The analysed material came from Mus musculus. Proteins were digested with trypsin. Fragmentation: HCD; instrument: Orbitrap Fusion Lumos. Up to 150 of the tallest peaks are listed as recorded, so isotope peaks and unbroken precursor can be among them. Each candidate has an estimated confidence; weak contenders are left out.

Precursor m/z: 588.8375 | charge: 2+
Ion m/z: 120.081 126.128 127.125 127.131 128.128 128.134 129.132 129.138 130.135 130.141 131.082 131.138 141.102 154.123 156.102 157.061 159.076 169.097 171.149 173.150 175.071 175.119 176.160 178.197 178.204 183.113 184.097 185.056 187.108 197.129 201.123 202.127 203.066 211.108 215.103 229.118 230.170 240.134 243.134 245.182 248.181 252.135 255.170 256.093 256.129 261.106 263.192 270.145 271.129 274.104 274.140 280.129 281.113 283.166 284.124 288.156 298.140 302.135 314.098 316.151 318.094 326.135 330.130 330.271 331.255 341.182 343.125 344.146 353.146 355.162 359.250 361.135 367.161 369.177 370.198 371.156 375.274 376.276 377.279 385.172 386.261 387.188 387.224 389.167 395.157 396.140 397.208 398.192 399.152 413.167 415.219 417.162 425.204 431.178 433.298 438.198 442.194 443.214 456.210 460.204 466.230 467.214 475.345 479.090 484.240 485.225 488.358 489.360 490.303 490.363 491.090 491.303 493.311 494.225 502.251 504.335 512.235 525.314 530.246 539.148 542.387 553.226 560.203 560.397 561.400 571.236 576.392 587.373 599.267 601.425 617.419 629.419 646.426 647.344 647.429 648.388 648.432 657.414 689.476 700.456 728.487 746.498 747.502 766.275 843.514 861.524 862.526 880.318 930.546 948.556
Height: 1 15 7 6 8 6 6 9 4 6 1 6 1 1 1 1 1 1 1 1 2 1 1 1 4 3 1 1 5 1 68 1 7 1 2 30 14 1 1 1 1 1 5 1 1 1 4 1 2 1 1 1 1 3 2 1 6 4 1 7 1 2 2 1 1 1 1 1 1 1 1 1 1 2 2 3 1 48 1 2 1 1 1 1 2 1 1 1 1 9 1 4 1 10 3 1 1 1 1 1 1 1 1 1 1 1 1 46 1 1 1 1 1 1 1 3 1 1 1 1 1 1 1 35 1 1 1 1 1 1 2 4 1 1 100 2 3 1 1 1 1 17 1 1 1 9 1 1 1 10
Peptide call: DLSDVSALK[TMT6plex] [0.99]
Molecular formula: C48[13C]4H90N11[15N]O18
Cleavages seen: 7 of 8
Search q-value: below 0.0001
Source protein: C-type lectin domain family 4 member F (Clec4f, P70194)
Protein positions: 339-347
Taxon: Mus musculus
Identified fragments: 126.13 [reporter ion], 127.13 [reporter ion], 127.13 [reporter ion], 128.13 [reporter ion], 128.13 [reporter ion], 129.13 [reporter ion], 129.14 [reporter ion], 130.14 [reporter ion], 130.14 [reporter ion], 131.08 [int SA-CO], 131.14 [reporter ion], 159.08 [int SA], 169.10 [int VS-H2O], 175.07 [int SD-CO], 185.06 [int SD-H2O], 187.11 [int VS], 201.12 [a2], 202.13 [a2+i], 203.07 [int SD], 211.11 [b2-H2O], 215.10 [int DV], 229.12 [b2], 230.17 [cleaved tag], 284.12 [int SDV-H2O], 288.16 [a3], 298.14 [b3-H2O], 302.14 [int SDV], 316.15 [b3], 359.25 [y1-NH3], 376.28 [y1], 377.28 [y1+i], 389.17 [int SDVS], 413.17 [b4-H2O], 415.22 [int LSDV], 431.18 [b4], 489.36 [y2], 490.36 [y2+i], 502.25 [a5], 512.24 [b5-H2O], 530.25 [b5], 542.39 [y3-H2O], 560.40 [y3], 561.40 [y3+i], 599.27 [b6-H2O], 629.42 [y4-H2O], 647.43 [y4], 648.43 [y4+i], 728.49 [y5-H2O], 746.50 [y5], 747.50 [y5+i], 843.51 [y6-H2O], 861.52 [y6], 862.53 [y6+i], 930.55 [y7-H2O], 948.56 [y7]